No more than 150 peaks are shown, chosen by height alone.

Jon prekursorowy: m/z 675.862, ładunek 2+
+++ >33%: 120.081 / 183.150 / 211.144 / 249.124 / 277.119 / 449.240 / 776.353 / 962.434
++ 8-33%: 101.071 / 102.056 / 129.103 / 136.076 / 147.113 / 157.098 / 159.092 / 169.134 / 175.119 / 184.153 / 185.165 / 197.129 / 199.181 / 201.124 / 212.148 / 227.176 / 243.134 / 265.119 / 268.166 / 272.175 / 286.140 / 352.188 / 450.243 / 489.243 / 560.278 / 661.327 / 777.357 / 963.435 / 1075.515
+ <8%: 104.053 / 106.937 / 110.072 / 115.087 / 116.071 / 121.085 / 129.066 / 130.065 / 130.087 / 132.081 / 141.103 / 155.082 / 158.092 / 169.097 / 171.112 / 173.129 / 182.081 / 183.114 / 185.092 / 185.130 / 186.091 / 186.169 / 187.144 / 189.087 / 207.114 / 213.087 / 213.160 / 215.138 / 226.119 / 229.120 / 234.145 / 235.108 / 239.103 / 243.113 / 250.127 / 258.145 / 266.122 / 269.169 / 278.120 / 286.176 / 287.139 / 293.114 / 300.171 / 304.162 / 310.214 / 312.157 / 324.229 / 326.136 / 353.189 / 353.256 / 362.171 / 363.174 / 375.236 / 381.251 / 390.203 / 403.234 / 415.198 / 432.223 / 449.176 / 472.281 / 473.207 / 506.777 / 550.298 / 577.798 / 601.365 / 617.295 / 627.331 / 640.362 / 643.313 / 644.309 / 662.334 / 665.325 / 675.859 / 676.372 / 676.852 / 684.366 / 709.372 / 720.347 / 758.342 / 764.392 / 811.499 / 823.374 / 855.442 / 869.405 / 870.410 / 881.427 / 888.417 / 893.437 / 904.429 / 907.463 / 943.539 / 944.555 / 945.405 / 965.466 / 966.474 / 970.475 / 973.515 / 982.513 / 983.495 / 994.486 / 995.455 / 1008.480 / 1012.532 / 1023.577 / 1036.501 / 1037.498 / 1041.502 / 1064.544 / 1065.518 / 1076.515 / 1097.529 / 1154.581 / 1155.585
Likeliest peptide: unknown

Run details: The runs appear to be proteomic (1 µg total) injections of what may be sand samples, possibly extracted with acetic acid. They fall into two groups (e1 and e2) with three runs each. Proteolysis: trypsin. Fragment ions were generated by HCD.